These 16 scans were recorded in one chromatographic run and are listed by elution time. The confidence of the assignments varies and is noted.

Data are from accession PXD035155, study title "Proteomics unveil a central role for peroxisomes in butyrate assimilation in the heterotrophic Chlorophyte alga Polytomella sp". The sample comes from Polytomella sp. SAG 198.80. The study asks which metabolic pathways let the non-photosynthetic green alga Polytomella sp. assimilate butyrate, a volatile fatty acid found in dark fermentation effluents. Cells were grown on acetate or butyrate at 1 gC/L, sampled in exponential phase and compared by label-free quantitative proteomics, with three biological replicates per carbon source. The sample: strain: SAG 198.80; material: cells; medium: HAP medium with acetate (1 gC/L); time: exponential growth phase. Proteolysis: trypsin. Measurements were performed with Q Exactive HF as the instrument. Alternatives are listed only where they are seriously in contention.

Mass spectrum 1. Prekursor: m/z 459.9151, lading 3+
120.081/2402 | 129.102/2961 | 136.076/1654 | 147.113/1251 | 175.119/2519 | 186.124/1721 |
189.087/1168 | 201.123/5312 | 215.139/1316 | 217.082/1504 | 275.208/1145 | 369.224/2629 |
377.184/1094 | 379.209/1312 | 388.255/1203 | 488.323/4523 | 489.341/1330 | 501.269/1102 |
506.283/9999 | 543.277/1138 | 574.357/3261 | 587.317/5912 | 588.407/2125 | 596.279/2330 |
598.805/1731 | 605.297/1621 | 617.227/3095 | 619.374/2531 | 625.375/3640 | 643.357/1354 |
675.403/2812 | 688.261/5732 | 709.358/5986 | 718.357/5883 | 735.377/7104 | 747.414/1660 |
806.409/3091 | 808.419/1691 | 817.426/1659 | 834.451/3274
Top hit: NVTDISQLPPHR at M+1
Probability: 0.85
Runners-up: none of these (confidence 0.15)
Theoretical neutral mass: 1375.7208 Da
Matched intensity: 22%
Bonds covered: 5 of 11
Protein match: inorganic diphosphatase (PPAR00522_LOCUS17144, A0A7S0YRN4)
Residues whose order the peaks leave open: N1-I5, P9-H11
Ions assigned: 175.119 y1, 186.124 a2, 506.283 y4, 543.277 b5, 619.374 y5, 747.414 y6, 817.426 y7-NH3, 834.451 y7

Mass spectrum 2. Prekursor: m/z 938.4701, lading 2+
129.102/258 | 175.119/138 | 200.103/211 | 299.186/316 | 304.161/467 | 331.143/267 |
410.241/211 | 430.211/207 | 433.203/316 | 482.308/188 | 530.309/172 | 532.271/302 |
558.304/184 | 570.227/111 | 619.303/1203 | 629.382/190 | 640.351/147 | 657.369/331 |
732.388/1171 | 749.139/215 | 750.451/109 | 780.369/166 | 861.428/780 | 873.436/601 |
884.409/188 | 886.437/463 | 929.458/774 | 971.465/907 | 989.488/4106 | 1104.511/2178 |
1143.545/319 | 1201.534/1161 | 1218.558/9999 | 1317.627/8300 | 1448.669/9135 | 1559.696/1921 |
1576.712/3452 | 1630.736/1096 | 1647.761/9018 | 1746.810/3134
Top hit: KVAQMVNDQELSVEER at M+1
Probability: 0.99
Theoretical neutral mass: 1873.9204 Da
Matched intensity: 95%
Bonds covered: 15 of 15
Protein match: 14-3-3 domain-containing protein (PPAR00522_LOCUS3004, A0A7S0YEX3)
Residues whose order the peaks leave open: none
Ions assigned: 175.119 y1, 200.103 int AQ, 304.161 y2, 331.143 int AQM, 410.241 b4-NH3, 430.211 int VAQM, 433.203 y3, 530.309 a5, 532.271 y4, 558.304 b5, 619.303 y5, 629.382 a6, 640.351 b6-NH3, 657.369 b6, 732.388 y6, 861.428 y7, 886.437 b8, 929.458 parent-NH3(2+), 989.488 y8, 1104.511 y9, 1143.545 b10, 1201.534 y10-NH3, 1218.558 y10, 1317.627 y11, 1448.669 y12, 1559.696 y13-NH3, 1576.712 y13, 1630.736 y14-NH3, 1647.761 y14, 1746.810 y15

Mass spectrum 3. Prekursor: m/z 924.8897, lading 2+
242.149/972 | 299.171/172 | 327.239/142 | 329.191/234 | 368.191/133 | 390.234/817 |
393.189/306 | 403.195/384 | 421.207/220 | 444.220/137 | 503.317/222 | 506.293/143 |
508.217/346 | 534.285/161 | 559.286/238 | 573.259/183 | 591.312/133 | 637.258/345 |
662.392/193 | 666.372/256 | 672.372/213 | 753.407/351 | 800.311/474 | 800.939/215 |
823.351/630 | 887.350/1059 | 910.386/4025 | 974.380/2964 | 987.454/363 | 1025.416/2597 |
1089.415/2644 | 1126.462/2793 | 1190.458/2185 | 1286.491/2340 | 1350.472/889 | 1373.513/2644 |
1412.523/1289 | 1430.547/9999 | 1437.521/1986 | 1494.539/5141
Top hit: AGLIGSC(+57.02)TN(+0.98)SSYEDM(+15.99)AR
Probability: 0.99
Theoretical neutral mass: 1847.7666 Da
Precursor error: -0.9 ppm
Matched intensity: 89%
Bonds covered: 12 of 16
Residues whose order the peaks leave open: A1-L3, M15-R17
Ions assigned: 242.149 b3, 329.191 y3-CH4SO, 393.189 y3, 444.220 y4-CH4SO, 508.217 y4, 573.259 y5-CH4SO, 637.258 y5, 800.311 y6, 823.351 y7-CH4SO, 887.350 y7, 910.386 y8-CH4SO, 974.380 y8, 1025.416 y9-CH4SO, 1089.415 y9, 1126.462 y10-CH4SO, 1190.458 y10, 1286.491 y11-CH4SO, 1350.472 y11, 1373.513 y12-CH4SO, 1430.547 y13-CH4SO, 1437.521 y12, 1494.539 y13

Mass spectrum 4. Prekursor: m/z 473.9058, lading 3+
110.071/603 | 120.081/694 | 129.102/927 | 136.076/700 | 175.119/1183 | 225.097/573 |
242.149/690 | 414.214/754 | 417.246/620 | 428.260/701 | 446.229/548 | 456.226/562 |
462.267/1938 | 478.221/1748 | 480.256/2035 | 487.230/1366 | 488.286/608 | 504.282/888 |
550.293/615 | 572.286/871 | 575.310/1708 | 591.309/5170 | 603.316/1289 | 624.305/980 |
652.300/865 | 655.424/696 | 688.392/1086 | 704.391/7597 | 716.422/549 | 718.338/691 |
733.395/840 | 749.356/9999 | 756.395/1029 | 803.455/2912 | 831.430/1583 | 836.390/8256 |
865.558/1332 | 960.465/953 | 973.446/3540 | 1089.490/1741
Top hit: ISKEELDDALER at M+2
Probability: 0.90
Theoretical neutral mass: 1416.7096 Da
Matched intensity: 12%
Bonds covered: 8 of 11
Protein match: AAA+ ATPase domain-containing protein (PPAR00522_LOCUS4364, A0A7S0UTL0)
Residues whose order the peaks leave open: I1-K3, L10-E11
Ions assigned: 175.119 y1, 417.246 y3, 488.286 y4, 603.316 y5, 718.338 y6, 831.430 y7, 960.465 y8, 1089.490 y9

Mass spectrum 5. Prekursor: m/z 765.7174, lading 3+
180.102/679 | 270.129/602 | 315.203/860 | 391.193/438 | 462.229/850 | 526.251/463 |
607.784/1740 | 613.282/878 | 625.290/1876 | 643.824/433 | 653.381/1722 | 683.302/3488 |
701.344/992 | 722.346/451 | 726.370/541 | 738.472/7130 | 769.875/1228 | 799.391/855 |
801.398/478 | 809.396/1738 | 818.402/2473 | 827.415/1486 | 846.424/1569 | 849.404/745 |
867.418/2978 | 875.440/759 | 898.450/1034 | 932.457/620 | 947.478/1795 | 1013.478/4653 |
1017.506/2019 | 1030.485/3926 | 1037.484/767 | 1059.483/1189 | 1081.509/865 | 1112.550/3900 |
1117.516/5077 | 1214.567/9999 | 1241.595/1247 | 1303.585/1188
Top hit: IM(+15.99)GLDLPHGGHLTHGYYTPAK at M+1
Probability: 0.90
Theoretical neutral mass: 2293.1314 Da
Matched intensity: 17%
Bonds covered: 7 of 20
Residues whose order the peaks leave open: I1-M2, G3-L4, D5-L6, G9-H14, G15-T18, P19-K21
Ions assigned: 315.203 y3, 391.193 y7-H2O(2+), 701.344 y13(2+), 769.875 y14(2+), 799.391 y7, 809.396 y15-H2O(2+), 818.402 y15(2+), 849.404 b16-H2O(2+), 875.440 b8-H2O, 932.457 y17(2+), 1017.506 y19(2+)

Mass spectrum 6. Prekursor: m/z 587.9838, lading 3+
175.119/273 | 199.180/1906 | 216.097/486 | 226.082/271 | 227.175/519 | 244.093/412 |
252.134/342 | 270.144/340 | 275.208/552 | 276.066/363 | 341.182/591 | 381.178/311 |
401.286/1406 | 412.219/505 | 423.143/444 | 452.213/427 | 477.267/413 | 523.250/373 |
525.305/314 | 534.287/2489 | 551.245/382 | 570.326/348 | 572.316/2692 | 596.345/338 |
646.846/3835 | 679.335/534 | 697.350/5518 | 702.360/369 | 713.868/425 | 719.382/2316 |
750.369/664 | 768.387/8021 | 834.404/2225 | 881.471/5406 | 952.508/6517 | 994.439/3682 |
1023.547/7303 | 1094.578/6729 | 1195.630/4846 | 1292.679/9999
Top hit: IINEPTAAAIAYGSDKK
Probability: 0.75
Runners-up: none of these (confidence 0.25)
Ions assigned: 199.180 a2, 216.097 int NE-CO, 226.082 int NE-H2O, 227.175 b2, 244.093 int NE, 252.134 int PTA-H2O, 270.144 int PTA, 275.208 y2, 341.182 int PTAA, 412.219 int PTAAA, 477.267 y4, 525.305 int PTAAAI, 534.287 y5, 646.846 y13(2+), 679.335 y6-H2O, 697.350 y6, 702.360 y14-H2O(2+), 750.369 y7-H2O, 768.387 y7, 881.471 b9, 952.508 y9, 1023.547 y10, 1094.578 y11, 1195.630 y12, 1292.679 y13

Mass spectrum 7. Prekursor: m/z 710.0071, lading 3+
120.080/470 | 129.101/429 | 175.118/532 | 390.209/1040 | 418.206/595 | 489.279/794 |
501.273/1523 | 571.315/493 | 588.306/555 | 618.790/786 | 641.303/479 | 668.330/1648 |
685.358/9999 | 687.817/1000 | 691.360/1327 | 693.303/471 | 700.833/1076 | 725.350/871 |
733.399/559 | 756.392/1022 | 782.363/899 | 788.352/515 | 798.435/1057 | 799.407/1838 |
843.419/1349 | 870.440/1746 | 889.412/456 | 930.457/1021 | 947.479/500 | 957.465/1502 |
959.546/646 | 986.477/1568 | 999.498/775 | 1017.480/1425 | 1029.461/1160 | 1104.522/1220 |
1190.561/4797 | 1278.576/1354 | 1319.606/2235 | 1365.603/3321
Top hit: GGFVGVPFSSSSSSSAPSPSAAR at M+2
Probability: 0.99
Theoretical neutral mass: 2125.0076 Da
Matched intensity: 49%
Bonds covered: 12 of 22
Protein match: Uncharacterized protein (PPAR00522_LOCUS10705, A0A7S0YJX5)
Residues whose order the peaks leave open: G1-G5, V6-F8, P19-A22
Ions assigned: 120.080 F immonium, 175.118 y1, 390.209 a5, 418.206 b5, 501.273 y5, 588.306 y6, 668.330 y7-NH3, 685.358 y7, 756.392 y8, 843.419 y9, 930.457 y10, 1017.480 y11, 1104.522 y12, 1278.576 y14, 1365.603 y15

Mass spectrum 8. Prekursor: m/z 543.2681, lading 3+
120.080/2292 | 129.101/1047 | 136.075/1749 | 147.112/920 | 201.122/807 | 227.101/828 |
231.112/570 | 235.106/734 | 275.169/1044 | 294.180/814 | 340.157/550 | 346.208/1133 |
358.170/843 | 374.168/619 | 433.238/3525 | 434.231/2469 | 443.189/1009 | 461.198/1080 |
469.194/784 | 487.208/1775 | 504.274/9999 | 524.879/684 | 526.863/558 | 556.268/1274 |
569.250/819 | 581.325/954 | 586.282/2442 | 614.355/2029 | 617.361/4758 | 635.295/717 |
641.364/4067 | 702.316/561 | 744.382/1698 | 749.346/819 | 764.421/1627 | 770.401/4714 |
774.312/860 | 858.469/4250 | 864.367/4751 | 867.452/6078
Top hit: NN(+0.98)KEVYDFLASAGAK
Probability: 0.55
Runners-up: N(+0.98)NKEVYDFLASAGAK (confidence 0.40)
The doubt is over which residue is modified.
Protein match: Aconitase/3-isopropylmalate dehydratase large subunit alpha/beta/alpha domain-containing protein (PPAR00522_LOCUS18566, A0A7S0YM73)
Ions assigned (first sequence): 120.080 F immonium, 129.101 y1-H2O, 136.075 Y immonium, 147.112 y1, 201.122 y2-NH3, 235.106 b4-H2O(2+), 275.169 y3, 340.157 b3-H2O, 346.208 y4, 358.170 b3, 433.238 y5, 469.194 b4-H2O, 487.208 b4, 504.274 y6, 569.250 b5-NH3, 586.282 b5, 617.361 y7, 749.346 b6, 764.421 y8, 864.367 b7

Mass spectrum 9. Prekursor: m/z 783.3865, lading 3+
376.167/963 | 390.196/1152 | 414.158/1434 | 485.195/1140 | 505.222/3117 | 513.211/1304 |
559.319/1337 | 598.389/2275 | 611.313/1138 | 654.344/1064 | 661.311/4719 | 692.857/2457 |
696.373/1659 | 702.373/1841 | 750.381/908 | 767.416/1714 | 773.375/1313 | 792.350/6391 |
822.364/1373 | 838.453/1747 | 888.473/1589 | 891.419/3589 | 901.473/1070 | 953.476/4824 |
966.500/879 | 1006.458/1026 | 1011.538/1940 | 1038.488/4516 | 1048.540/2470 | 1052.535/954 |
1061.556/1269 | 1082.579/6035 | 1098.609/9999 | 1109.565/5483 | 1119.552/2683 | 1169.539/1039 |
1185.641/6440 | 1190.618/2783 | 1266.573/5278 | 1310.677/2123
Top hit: KVVISAPSNDAPMFVMGVN(+0.98)NEK
Probability: 0.80
Runners-up: KVVISAPSNDAPMFVMGVNN(+0.98)EK (confidence 0.10)
The doubt is over which residue is modified.
Ions assigned (first sequence): 376.167 int PMF, 390.196 y3, 414.158 int PSND, 485.195 int PSNDA, 505.222 y4, 598.389 b6, 661.311 y6, 792.350 y7, 891.419 y8, 1011.538 b10, 1038.488 y9, 1082.579 b11, 1266.573 y11, 1310.677 b13

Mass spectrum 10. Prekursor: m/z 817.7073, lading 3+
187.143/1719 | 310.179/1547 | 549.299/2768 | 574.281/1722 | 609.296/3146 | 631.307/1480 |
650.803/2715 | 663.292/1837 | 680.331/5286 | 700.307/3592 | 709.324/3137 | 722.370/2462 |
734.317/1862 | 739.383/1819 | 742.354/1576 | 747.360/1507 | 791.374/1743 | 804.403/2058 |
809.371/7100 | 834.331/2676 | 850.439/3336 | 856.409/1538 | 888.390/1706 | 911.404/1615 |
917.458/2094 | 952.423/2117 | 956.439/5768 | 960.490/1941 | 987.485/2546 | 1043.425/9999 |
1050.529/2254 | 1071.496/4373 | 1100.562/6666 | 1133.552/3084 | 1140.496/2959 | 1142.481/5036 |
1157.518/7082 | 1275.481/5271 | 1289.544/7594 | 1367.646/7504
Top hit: VMPFSTAC(+57.02)STPLSNFEAGQNYK at M+2
Probability: 0.90
Theoretical neutral mass: 2448.1090 Da
Matched intensity: 30%
Bonds covered: 7 of 21
Residues whose order the peaks leave open: V1-T10, P11-L12, S13-N14, G18-N20, Y21-K22
Ions assigned: 310.179 y2, 609.296 y5, 680.331 y6, 809.371 y7, 956.439 y8, 1140.496 y10-NH3, 1157.518 y10, 1367.646 y12

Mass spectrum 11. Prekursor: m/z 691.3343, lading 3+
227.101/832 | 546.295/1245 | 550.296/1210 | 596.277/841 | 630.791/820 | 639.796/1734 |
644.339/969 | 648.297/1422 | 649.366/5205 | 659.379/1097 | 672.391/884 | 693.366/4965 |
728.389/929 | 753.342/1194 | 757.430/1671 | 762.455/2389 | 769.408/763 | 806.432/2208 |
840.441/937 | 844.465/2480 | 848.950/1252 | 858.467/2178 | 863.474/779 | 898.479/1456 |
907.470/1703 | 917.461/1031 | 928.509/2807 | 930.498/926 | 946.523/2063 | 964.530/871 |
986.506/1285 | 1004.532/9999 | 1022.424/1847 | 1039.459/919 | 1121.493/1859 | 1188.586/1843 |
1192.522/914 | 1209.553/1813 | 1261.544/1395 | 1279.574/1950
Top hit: QDGNPATHAFVASPEIVTAF
Probability: 0.60
Runners-up: none of these (confidence 0.40)
Ions assigned: 596.277 b12-H2O(2+), 639.796 b13-H2O(2+), 753.342 b15-NH3(2+), 1022.424 b10-NH3, 1039.459 b10, 1121.493 b11-NH3, 1192.522 b12-NH3, 1209.553 b12, 1279.574 b13-NH3

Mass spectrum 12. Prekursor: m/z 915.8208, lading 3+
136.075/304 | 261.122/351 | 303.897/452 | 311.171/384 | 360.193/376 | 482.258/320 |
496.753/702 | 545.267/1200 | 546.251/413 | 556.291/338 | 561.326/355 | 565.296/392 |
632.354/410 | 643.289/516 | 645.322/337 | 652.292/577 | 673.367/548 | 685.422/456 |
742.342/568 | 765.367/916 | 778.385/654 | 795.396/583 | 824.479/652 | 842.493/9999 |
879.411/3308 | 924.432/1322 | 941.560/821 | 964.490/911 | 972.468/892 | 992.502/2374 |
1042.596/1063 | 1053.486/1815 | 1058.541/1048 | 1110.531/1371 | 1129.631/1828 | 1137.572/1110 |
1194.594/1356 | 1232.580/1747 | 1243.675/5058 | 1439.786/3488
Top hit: HC(+57.02)P(+15.99)GAILNIISNPVNSTVPIAAETLK
Probability: 0.35
Runners-up: none of these (confidence 0.65)
Ions assigned: 311.171 int NPV, 482.258 int PIAAE, 496.753 b9(2+), 561.326 y5, 632.354 y6, 645.322 b12-NH3(2+), 652.292 b6, 765.367 b7, 824.479 y8-H2O, 842.493 y8, 879.411 b8, 941.560 y9, 992.502 b9, 1042.596 y10, 1129.631 y11, 1243.675 y12, 1439.786 y14

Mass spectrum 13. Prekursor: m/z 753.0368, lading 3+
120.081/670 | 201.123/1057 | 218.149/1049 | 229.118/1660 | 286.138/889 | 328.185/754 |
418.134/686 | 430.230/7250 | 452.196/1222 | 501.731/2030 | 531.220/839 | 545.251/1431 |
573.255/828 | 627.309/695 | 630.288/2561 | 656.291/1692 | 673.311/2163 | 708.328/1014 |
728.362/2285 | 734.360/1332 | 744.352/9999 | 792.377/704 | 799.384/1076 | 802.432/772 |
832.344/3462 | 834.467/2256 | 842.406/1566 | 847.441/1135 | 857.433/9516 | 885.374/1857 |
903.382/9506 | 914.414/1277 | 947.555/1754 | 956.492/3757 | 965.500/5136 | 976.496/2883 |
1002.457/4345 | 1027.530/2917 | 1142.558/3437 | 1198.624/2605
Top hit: LC(+71.04)DQVSDAVLDAVLAQDPDAK
Probability: 0.70
Runners-up: none of these (confidence 0.30)
Ions assigned: 201.123 y2-NH3, 218.149 y2, 229.118 int LD, 286.138 int DAV, 328.185 int VLD, 418.134 int C(+71.04)DQ, 430.230 y4, 531.220 b4, 545.251 y5, 630.288 b5, 656.291 y6-NH3, 673.311 y6, 744.352 y7, 832.344 b7, 857.433 y8, 885.374 b8-H2O, 903.382 b8, 956.492 y9, 976.496 y19-H2O(2+), 1002.457 b9, 1027.530 y10, 1142.558 y11

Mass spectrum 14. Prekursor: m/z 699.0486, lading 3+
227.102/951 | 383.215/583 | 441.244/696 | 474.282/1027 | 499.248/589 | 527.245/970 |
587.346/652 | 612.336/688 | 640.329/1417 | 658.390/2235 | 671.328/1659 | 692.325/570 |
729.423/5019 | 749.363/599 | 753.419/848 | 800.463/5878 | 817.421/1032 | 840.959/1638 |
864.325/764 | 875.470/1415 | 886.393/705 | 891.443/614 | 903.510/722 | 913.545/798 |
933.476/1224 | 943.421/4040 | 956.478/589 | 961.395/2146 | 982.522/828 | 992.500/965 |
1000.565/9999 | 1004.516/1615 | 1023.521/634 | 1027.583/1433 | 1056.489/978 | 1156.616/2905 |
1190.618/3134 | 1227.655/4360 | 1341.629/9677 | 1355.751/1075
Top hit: GTAALGFAQYLPSENVLITK at M+2
Probability: 0.50
Runners-up: none of these (confidence 0.50)
Ions assigned: 817.421 b9, 903.510 y8, 1000.565 y9, 1190.618 b12

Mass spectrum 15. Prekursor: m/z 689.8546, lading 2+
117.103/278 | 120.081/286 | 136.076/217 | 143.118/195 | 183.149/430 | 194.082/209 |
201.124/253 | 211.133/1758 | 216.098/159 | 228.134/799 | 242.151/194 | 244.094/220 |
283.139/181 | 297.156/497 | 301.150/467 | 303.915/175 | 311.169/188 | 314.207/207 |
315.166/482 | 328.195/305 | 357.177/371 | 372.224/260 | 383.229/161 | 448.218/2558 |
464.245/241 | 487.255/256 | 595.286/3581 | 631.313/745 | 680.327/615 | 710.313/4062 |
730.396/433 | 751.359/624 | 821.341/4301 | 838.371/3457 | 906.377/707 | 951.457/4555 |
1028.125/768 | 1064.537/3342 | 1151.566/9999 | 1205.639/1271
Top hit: VQSLLQDFFN(-17.03)GK
Probability: 0.75
Runners-up: none of these (confidence 0.25)
Ions assigned: 120.081 F immonium, 201.124 int SL, 216.098 int QS, 228.134 b2, 242.151 int LQ, 244.094 int QD, 283.139 y3-H2O, 297.156 b3-H2O, 301.150 y3, 314.207 int SLL, 315.166 b3, 357.177 int LQD, 448.218 y4, 595.286 y5, 631.313 y11-H2O(2+), 710.313 y6, 821.341 y7-NH3, 838.371 y7, 951.457 y8, 1064.537 y9, 1151.566 y10

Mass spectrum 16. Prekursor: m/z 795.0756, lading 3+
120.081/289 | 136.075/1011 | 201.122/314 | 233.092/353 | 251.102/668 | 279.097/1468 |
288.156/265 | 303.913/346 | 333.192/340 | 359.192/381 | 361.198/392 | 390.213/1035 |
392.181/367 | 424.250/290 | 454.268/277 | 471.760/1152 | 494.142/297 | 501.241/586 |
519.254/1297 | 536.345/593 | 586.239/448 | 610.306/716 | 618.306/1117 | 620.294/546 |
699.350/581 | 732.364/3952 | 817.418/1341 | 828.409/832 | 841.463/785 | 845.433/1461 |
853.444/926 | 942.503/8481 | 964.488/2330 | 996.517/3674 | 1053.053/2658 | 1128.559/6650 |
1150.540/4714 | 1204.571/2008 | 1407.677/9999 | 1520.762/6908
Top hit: YDLSSLAILGTVGEPINVEGWK with a sodium ion in place of a proton (+21.982 Da) (unlocalised)
Probability: 0.90
Protein match: Acetyl-coenzyme A synthetase (PPAR00522_LOCUS11893, A0A6U0VSC6)
Ions assigned: 136.075 Y immonium, 201.122 int LS, 251.102 a2, 279.097 b2, 288.156 int LSS, 333.192 y2, 359.192 int SSLA, 390.213 y3, 392.181 b3, 471.760 y8(2+), 501.241 y4-H2O, 519.254 y4, 732.364 y6, 817.418 y15(2+), 828.409 y7-NH3, 845.433 b8-H2O, 942.503 y8, 996.517 y19(2+), 1053.053 y20(2+), 1150.540 y10, 1407.677 y13, 1520.762 y14